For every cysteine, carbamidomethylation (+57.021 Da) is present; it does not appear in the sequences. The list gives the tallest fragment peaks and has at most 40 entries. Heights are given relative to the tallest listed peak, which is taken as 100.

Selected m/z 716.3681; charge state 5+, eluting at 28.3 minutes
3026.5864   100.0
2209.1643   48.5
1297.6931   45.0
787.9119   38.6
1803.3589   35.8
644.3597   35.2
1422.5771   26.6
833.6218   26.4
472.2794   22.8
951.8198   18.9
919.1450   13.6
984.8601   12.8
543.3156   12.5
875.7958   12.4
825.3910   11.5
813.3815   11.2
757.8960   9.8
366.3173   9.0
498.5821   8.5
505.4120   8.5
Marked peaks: 472.2794 y4 | 543.3156 y5 | 644.3597 y6 | 1297.6931 y13
Match: TEEAPVVVEEEKKPEAEEEKPAVEASVTAPVEK
Conf.: 60%
Could also be: something else 40%
Measured neutral mass: 3576.804 Da

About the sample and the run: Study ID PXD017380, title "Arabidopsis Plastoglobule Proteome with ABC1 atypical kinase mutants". Derived from Arabidopsis thaliana. The sample: strain: Col-0; time: 2.5 weeks growth; medium: soil, 16 hour photoperiod. Proteolysis was carried out with trypsin. Note that the instrument was Q Exactive.